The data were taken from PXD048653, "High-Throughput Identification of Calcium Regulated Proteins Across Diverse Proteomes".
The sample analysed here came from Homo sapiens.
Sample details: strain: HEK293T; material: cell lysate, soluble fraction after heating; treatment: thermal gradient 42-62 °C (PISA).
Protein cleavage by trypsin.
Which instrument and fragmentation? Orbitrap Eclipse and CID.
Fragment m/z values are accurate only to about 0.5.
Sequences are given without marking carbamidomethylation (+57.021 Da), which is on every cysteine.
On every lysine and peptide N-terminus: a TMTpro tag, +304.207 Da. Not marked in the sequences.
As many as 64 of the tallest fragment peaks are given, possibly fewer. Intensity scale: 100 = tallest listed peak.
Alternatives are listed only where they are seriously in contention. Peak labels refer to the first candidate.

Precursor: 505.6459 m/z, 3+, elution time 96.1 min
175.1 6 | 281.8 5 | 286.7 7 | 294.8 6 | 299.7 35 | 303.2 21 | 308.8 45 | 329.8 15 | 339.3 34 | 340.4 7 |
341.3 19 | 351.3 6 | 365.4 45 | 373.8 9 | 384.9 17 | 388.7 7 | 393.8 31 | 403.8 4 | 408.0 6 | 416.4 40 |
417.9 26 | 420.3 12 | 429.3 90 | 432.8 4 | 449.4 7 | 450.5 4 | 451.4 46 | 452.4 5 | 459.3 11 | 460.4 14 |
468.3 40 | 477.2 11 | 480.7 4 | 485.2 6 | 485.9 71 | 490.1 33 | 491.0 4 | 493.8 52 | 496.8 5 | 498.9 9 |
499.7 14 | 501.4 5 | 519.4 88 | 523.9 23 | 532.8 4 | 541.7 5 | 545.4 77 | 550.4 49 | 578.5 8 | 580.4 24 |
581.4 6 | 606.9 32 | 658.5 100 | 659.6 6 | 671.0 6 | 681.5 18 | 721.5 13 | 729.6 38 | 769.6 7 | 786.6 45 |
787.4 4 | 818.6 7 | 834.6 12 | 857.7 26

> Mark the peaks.
175.1 (y1), 303.2 (y2), 416.4 (y3), 545.4 (y4), 658.5 (y5), 329.8 (y5(2+)), 786.6 (y6), 393.8 (y6(2+)), 498.9 (y8(2+)), 519.4 (b2), 729.6 (b4), 857.7 (b5), 429.3 (b5(2+)), 485.9 (b6(2+)), 550.4 (b7(2+)), 606.9 (b8(2+)), 671.0 (b9(2+)), 384.9 (y6-H2O(2+)), 501.4 (b2-H2O), 420.3 (b5-H2O(2+)), 499.7 (precursor-H2O(3+)), 659.6 (y5 isotope), 787.4 (y6 isotope)

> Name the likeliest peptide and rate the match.
LTPLQLEIQR (prob. 99%)

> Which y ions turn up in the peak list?
y1, y2, y3, y4, y5, y6 and y8.

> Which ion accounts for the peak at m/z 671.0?
The ion observed at m/z 671.0 is b9(2+). It represents the first 9 residues (LTPLQLEIQ), charge 2+.

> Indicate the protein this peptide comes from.
Cell cycle and apoptosis regulator protein 2 (CCAR2, Q8N163), residues 896 to 905.